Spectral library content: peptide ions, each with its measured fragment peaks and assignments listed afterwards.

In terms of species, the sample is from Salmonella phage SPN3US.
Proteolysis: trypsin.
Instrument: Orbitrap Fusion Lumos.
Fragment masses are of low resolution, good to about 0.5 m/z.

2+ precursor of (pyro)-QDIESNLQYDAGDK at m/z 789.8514
312.2 100.0 (a3)
668.3 99.9 (y6)
390.2 79.9 (y4)
340.1 61.5 (b3)
1051.6 61.3
1050.6 57.9
469.1 55.8 (b4)
505.2 55.4 (y5)
1110.5 51.6 (y10)
909.5 45.5 (y8)
796.4 44.1 (y7)
882.5 35.4
171.2 35.3
199.1 34.1 (a2)
783.4 31.8 (b7)
243.1 31.5
779.4 31.2
147.1 29.2 (y1)
129.1 28.9 (y1-H2O)
319.2 28.6 (y3)
1023.6 26.8 (y9)
313.1 26.4
102.0 24.7
442.0 24.6
136.0 22.5 (Imm-Y)
262.1 22.4 (y2)
883.5 21.0
330.2 19.9
202.1 19.7
429.2 18.6
294.2 18.5
200.1 17.4
781.1 17.4 (p-H2O²⁺)
244.2 17.2
175.2 17.1
169.2 16.7
537.3 16.2
331.3 16.0
258.1 16.0
1094.6 15.8
187.1 15.7
227.1 15.7 (b2)
457.3 15.7
426.3 15.6
615.4 15.5
778.5 15.5
328.2 15.1
1130.6 14.9
226.2 14.9
270.2 14.7
556.3 14.4 (b5)
356.3 14.1
201.1 14.0
185.2 13.9
259.1 13.6
341.2 13.6
538.2 13.5
130.1 13.4
240.3 13.3
632.3 12.4
1121.6 12.4
358.2 12.2
242.2 12.2
197.1 11.9
ID confidence: almost certain

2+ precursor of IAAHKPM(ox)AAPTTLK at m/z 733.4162
110.2 100.0 (Imm-H)
881.5 71.1
701.5 69.4 (y7)
945.4 61.5 (y9)
715.4 55.8
521.4 53.7 (b5)
559.3 51.6 (y5)
669.4 50.9
365.2 50.4
901.5 48.6
266.2 44.2
393.3 43.3 (b4)
716.4 43.2
616.3 34.0
354.2 33.8
175.2 33.3
830.3 33.3
584.4 32.9
900.5 32.0
390.2 31.6
1030.5 31.2
267.2 30.3
372.2 28.4
689.5 26.1
965.4 25.8
501.3 25.5
129.1 24.2 (y1-H2O)
474.2 23.2
260.3 22.2 (y2)
337.3 22.1
147.2 22.0 (y1)
473.2 21.9 (y9²⁺)
502.3 20.8
829.4 19.8
605.7 18.8
209.1 18.7
894.3 18.5
1094.5 18.3
225.2 17.0
893.4 16.2
1029.5 16.2
964.4 15.9
318.2 15.7
702.4 15.7 (y7+i)
660.2 15.7
572.2 15.6
907.5 15.6 (b9)
336.1 15.5
276.2 15.1
724.4 15.0 (p-H2O²⁺)
373.2 14.6
387.2 14.6
391.3 13.3
692.3 13.3
673.4 13.2
239.3 13.0
505.3 12.9
642.4 12.4
181.3 12.4
422.2 11.5
586.0 11.5
249.2 11.5
627.7 11.4
157.2 11.4 (a2)
ID confidence: almost certain